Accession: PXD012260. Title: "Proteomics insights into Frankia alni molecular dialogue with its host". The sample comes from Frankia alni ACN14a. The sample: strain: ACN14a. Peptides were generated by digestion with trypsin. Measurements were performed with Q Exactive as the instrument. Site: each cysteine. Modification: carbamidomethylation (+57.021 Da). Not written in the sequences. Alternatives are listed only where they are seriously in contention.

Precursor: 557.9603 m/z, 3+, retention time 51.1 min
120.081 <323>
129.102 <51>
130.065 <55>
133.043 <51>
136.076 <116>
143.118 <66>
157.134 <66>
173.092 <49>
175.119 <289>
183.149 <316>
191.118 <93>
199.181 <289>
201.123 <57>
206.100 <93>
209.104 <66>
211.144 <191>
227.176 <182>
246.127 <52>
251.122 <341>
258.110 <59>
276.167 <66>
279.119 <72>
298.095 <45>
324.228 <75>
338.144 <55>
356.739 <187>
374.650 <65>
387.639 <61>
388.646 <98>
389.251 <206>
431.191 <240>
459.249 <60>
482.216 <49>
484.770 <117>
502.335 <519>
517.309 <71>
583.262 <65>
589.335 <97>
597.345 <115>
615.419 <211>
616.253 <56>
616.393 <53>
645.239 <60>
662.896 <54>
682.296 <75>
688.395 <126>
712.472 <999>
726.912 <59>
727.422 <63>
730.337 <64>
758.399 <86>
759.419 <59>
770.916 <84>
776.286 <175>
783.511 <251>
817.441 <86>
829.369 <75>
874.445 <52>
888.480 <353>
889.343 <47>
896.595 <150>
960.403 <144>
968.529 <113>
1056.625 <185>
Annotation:
ion	m/z
y1 +R	175.119
y2 +T	276.167
y3 +L	389.251
y4 +I	502.335
y5 +I	615.419
y6 +P	712.472
y6^2+	356.739
y7 +A	783.511
y8 +I	896.595
y9 +C	1056.625
y10^2+ +H	597.345
y13^2+ +FEA	770.916
b2 +MF	279.119
b5 +EAH	616.253
b6 +C	776.286
b6^2+	388.646
b8 +IA	960.403
a2	251.122
int(PI-CO)	183.149
int(II-CO)	199.181
int(AH)	209.104
int(PI)	211.144
int(II)	227.176
int(HC)	298.095
int(PII)	324.228
int(EAH)	338.144
int(AHCI)	482.216
Imm-F	120.081
Imm-C(cam)	133.043
Best candidate: MFEAHCIAPIILTR
Confidence: confident
PTMs: only the fixed ones
Elemental formula: C75H122N20O19S2
Intensity explained: 66%
Bond coverage: 12 of 13
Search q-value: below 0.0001
Organism: Frankia alni
Precursor neutral mass: 1670.859 Da